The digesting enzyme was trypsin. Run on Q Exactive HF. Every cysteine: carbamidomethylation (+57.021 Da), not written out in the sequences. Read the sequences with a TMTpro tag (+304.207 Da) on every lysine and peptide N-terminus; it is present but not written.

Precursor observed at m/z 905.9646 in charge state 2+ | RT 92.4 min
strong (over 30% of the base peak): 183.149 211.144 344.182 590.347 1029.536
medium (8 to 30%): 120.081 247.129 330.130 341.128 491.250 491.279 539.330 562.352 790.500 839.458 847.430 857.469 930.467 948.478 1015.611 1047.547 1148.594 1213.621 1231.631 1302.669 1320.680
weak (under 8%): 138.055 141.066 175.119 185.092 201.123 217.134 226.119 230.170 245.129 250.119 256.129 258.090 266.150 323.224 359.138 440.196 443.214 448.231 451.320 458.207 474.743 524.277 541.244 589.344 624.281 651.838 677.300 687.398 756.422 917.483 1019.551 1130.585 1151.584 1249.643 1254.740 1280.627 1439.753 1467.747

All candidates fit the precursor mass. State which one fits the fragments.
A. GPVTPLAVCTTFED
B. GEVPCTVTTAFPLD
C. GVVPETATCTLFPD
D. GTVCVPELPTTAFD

Option B.

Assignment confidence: 0.99
Fragment assignments: 590.347 b3 | 344.182 y3 | 183.149 int. PL-CO | 1029.536 b7-H2O | 211.144 int. PL | 930.467 b6-H2O | 948.478 b6 | 1047.547 b7 | 491.279 b2 | 847.430 b5 | 1231.631 b9-H2O | 1148.594 b8 | 491.250 y4 | 1320.680 b10 | 341.128 int. PCT-H2O | 247.129 y2 | 120.081 Imm-F | 562.352 a3 | 1302.669 b10-H2O | 687.398 b4 | 1249.643 b9 | 1130.585 b8-H2O | 1467.747 b11 | 359.138 int. PCT | 245.129 int. FP | 258.090 int. PC | 217.134 int. FP-CO | 1439.753 a11 | 458.207 int. VPCT | 1019.551 a7 | 201.123 int. TV